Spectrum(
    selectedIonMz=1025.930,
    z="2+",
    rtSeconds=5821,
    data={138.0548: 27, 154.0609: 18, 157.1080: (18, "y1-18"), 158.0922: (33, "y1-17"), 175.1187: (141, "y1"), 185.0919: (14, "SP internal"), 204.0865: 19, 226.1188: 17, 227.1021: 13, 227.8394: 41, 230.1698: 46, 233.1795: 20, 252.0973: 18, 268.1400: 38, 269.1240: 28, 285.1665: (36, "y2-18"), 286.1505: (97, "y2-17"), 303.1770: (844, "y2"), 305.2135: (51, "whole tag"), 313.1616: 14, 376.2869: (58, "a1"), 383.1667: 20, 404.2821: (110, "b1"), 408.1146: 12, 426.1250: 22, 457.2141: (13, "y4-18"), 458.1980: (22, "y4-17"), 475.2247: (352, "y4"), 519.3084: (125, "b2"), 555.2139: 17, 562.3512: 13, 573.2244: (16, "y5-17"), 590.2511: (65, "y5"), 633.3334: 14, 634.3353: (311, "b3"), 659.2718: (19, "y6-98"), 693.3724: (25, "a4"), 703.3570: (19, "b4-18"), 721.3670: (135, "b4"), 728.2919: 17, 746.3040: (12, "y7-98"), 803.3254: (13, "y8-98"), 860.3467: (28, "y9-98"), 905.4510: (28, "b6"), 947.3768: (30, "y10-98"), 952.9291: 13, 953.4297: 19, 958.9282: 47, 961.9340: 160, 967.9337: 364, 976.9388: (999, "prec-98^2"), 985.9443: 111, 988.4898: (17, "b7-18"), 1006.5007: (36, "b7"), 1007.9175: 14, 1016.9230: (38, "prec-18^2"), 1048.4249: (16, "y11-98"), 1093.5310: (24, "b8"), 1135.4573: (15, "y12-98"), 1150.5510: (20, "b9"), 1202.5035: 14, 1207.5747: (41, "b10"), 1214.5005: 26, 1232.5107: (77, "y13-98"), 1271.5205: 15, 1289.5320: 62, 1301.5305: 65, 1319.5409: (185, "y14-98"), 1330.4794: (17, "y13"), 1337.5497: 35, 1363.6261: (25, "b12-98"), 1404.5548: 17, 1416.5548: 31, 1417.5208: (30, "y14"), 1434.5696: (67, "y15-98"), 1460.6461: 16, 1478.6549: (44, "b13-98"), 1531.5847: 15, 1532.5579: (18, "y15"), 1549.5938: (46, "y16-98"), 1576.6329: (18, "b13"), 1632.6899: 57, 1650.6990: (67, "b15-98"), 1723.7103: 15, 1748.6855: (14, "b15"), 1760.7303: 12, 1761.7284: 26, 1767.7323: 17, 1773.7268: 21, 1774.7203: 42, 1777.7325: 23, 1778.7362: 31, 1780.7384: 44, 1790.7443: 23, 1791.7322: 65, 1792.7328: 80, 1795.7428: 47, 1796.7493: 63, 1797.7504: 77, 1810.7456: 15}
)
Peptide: (+304.21)-VDDSPSTSGGSS(+79.97)DGDQR (confidence 0.80) / (+304.21)-VDDSPSTSGGS(+79.97)SDGDQR (confidence 0.20)
The peaks do not settle the modification site.
Organism: Homo sapiens
Measured neutral mass: 2049.845 Da

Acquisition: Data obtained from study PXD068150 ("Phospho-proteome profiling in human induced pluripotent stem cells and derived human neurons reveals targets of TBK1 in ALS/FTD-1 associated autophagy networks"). The sample is from Homo sapiens. Recorded for this sample: method: TMTpro 18-plex, Orbitrap HCD MS2. Enzyme: trypsin. Fragmentation was done with HCD.